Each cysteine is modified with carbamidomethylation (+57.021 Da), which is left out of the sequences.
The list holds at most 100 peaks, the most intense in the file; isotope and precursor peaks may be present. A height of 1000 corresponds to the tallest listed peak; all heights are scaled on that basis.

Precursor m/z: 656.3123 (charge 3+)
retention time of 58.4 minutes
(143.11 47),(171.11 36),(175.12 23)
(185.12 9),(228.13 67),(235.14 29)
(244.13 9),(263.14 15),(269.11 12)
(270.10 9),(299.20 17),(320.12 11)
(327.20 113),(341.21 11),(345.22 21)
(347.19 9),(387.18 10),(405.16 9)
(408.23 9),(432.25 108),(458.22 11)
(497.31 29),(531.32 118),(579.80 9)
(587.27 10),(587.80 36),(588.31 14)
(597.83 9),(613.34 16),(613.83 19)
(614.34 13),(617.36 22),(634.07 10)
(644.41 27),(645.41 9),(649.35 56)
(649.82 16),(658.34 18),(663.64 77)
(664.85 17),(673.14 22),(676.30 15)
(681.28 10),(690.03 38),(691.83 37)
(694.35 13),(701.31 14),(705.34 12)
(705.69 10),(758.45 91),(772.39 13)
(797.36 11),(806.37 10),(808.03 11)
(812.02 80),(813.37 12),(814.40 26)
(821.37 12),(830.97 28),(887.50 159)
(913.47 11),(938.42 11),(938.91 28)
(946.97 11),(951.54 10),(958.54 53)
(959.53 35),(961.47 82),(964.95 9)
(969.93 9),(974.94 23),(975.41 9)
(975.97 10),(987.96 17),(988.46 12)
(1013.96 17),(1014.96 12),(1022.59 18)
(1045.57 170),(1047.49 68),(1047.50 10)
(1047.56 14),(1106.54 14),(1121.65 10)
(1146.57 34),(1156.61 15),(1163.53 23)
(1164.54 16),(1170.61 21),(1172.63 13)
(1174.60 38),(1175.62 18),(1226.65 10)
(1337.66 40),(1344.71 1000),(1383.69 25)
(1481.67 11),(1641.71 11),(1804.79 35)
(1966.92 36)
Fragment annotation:
821.37: b8
1047.49: y9
1146.57: y10
1163.53: b12
1164.54: b12 isotope
1481.67: y13
1966.92: prec
Leading candidate: IAEATDGYVGADLENLCR (confidence 0.60)

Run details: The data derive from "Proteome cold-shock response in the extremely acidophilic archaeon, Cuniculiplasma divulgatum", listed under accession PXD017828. The sample originates from Cuniculiplasma divulgatum. The sample: strain: S5 (JCM 30642T); material: cells; medium: modified DSMZ medium 88. The digest was prepared with trypsin.